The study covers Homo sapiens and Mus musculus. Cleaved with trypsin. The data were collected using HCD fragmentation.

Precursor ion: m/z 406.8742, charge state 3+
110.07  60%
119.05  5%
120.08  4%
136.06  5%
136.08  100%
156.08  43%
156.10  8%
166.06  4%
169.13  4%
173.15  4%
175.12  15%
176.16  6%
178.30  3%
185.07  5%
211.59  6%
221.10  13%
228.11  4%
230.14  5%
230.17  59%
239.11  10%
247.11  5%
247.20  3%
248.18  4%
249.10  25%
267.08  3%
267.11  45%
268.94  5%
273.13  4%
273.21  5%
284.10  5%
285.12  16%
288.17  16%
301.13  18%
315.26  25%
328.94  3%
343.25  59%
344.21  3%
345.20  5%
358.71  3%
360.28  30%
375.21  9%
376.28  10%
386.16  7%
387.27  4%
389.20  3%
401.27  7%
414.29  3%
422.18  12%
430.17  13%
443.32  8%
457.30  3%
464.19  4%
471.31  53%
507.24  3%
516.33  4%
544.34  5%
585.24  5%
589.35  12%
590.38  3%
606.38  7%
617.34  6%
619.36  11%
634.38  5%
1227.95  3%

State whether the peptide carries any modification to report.
Yes. To be listed: a TMT 6/10/11-plex tag on the N-terminus.

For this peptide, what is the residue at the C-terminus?
Histidine, written H.

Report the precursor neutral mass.
M = (m/z − 1.00728) × 3 = 1217.601 Da.

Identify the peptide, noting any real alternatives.
(tmt)-LQYYHEH (confident)

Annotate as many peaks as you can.
Imm-Y (136.08) | Imm-H (110.07) | b1 (343.25) | intact tag (230.17) | b2 (471.31) | y2-H2O (267.11) | y1 (156.08) | a1 (315.26) | int(YH) (301.13) | y2 (285.12) | y6-NH3++ (430.17) | y3 (422.18) | a2 (443.32) | a3 (606.38) | y3++ (211.59) | b3 (634.38) | y4 (585.24) | int(YH-CO) (273.13) | int(YYH) (464.19)

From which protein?
Arylsulfatase B (Arsb, P50429, Mus musculus), residues 503 to 509.

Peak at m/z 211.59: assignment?
The identity of the m/z 211.59 peak is y3++: the last 3 residues (HEH), charge 2+.

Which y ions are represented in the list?
y1, y2, y3 and y4.